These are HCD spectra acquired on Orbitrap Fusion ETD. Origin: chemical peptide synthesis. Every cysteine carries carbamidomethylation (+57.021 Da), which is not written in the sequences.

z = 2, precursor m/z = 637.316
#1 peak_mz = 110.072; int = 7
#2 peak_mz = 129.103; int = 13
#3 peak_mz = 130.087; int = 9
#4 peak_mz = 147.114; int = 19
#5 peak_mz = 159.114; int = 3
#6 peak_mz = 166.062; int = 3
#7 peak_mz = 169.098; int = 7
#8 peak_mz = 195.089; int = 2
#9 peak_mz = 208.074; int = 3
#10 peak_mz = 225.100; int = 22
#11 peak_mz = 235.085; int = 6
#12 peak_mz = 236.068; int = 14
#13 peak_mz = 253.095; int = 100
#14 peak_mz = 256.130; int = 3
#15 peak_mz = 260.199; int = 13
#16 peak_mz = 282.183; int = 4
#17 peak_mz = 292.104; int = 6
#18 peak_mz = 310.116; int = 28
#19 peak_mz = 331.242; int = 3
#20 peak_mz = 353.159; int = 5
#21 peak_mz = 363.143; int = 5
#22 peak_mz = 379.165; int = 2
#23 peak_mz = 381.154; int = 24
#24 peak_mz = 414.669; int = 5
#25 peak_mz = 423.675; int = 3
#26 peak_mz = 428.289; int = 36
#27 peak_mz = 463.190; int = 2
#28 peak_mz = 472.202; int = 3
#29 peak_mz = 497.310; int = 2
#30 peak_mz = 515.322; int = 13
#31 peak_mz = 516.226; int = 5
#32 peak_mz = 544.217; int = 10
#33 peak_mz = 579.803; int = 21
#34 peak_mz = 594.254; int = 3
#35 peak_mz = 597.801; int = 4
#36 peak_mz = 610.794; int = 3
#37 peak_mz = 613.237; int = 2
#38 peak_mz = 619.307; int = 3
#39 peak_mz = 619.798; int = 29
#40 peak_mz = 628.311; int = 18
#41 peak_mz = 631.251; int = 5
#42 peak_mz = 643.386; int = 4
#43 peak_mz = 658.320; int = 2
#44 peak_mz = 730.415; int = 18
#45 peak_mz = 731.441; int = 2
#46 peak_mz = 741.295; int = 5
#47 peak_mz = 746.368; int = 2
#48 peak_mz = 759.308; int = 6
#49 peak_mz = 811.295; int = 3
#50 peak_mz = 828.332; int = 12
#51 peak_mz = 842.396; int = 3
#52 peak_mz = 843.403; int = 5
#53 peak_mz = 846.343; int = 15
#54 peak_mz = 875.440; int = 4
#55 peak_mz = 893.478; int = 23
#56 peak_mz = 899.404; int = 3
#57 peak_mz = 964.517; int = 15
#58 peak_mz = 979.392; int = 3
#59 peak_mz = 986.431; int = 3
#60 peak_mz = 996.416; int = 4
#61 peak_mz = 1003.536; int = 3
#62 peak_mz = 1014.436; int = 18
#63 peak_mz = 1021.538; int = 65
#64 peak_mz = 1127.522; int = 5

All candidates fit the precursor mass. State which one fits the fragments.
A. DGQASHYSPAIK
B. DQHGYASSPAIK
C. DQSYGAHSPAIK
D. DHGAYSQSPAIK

Answer: D, DHGAYSQSPAIK. The matched b and y ions number 12 for A, 14 for B, 12 for C and 21 for D.

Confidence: secure, 99%
Assigned peaks: 110.07: imm H, 129.10: y1-18, 130.09: y1-17, 147.11: y1, 169.10: internal PA, 195.09: internal HG, 225.10: a2, 235.09: b2-18, 253.10: b2, 256.13: internal SPA, 260.20: y2, 282.18: internal PAI, 292.10: b3-18, 310.12: b3, 353.16: a4, 363.14: b4-18, 379.17: internal YSQ, 381.15: b4, 414.67: b8-18(2+), 423.68: b8(2+), 428.29: y4, 472.20: b9(2+), 497.31: y5-18, 515.32: y5, 516.23: a5, 544.22: b5, 579.80: y11(2+), 613.24: b6-18, 628.31: precursor-18(2+), 631.25: b6, 643.39: y6, 730.42: y7, 741.30: b7-18, 759.31: b7, 828.33: b8-18, 846.34: b8, 893.48: y8, 964.52: y9, 986.43: a10, 996.42: b10-18, 1003.54: y10-18, 1014.44: b10, 1021.54: y10, 1127.52: b11